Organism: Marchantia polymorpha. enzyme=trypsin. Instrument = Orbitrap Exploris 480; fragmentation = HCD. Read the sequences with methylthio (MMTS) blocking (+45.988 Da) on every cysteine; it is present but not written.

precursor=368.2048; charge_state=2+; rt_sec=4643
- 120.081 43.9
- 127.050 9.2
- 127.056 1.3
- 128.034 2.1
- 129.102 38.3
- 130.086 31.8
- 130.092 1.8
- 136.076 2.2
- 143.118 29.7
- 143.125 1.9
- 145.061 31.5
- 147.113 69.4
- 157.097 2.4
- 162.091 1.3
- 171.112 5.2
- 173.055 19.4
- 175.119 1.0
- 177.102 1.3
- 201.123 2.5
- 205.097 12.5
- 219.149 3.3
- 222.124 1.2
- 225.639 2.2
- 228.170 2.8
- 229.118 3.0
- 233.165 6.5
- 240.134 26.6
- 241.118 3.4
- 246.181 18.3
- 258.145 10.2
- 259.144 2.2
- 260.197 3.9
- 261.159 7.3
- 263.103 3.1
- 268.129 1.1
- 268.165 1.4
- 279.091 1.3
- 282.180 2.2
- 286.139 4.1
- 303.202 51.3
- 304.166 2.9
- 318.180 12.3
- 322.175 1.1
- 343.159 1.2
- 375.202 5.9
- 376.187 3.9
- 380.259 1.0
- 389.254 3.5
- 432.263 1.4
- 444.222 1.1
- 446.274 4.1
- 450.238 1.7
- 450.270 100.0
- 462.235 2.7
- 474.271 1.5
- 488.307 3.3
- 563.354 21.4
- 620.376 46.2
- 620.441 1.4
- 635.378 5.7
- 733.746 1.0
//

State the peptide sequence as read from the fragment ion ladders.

Precursor: m/z 368.2048; charge: 2+; neutral mass: 734.395 Da.

Beginning at water plus a proton (19.018), read the y ions from the C-terminus:
y1 147.113: +128.095 = K
y2 246.181: +99.068 = V
y3 303.202: +57.021 = G
y4 450.270: +147.068 = F
y5 563.354: +113.084 = L/I
y6 620.376: +57.022 = G
Between the last y ion and the whole peptide (MH+): 115.03 = D

Reading the b ions from the N-terminus, with a proton (1.007) as the start:
b2 173.055: +172.048 = tentatively D + G, order unknown
b3 286.139: +113.084 = L/I

Record: peptide DGLFGVK, matched; mass 734.396 Da, calculated. Caveat: nothing in these steps tells L from I.

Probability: 0.99
Fragment annotation:
| m/z | ion |
|---|---|
| 120.08 | immonium F |
| 129.10 | y(1)-18 |
| 130.09 | y(1)-17 |
| 143.12 | int(GL-28) |
| 145.06 | a(2) |
| 147.11 | y(1) |
| 157.10 | int(GV) |
| 171.11 | int(GL) |
| 173.06 | b(2) |
| 177.10 | int(FG-28) |
| 205.10 | int(FG) |
| 225.64 | y(4)(2+) |
| 228.17 | y(2)-18 |
| 233.17 | int(LF-28) |
| 246.18 | y(2) |
| 258.15 | a(3) |
| 261.16 | int(LF) |
| 268.13 | b(3)-18 |
| 282.18 | y(5)(2+) |
| 286.14 | b(3) |
| 303.20 | y(3) |
| 304.17 | int(FGV) |
| 318.18 | int(GLF) |
| 375.20 | int(GLFG) |
| 432.26 | y(4)-18 |
| 450.27 | y(4) |
| 563.35 | y(5) |
| 620.38 | y(6) |